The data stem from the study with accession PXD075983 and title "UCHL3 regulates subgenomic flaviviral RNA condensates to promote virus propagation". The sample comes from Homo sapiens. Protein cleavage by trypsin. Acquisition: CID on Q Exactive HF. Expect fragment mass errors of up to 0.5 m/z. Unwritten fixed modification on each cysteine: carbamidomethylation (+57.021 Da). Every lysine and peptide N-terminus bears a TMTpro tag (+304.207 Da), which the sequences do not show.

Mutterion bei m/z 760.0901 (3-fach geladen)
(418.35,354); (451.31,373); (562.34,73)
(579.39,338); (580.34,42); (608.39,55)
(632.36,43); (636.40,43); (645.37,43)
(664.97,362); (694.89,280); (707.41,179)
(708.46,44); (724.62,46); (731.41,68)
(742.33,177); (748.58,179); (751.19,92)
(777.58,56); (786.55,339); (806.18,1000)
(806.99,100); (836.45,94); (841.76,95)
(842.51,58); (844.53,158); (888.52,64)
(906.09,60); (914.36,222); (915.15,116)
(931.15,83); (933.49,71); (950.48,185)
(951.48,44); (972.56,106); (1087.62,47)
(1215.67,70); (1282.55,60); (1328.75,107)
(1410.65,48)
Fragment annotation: [(418.35, "b1"), (451.31, "y1"), (562.34, "y2-NH3"), (579.39, "y2"), (580.34, "y2 13C"), (608.39, "b8++"), (664.97, "b9++"), (707.41, "y3"), (708.46, "y3 13C"), (731.41, "b4"), (777.58, "b11-H2O++"), (786.55, "b11++"), (836.45, "y4"), (844.53, "b5"), (914.36, "b13++"), (931.15, "y13++"), (933.49, "y5-NH3"), (950.48, "y5"), (951.48, "y5 13C"), (972.56, "b6"), (1087.62, "b7"), (1215.67, "b8"), (1328.75, "b9")]
Putative IDs:
#1 IPDTLQDQLNEQQK (prob. 99%)
Modifications: only the fixed ones; Formula: C86[13C]14H166N22[15N]4O33; Monoisotopic mass: 2277.2462 Da; Mass error: +1.0 ppm; Order not shown by the fragments: P2-T4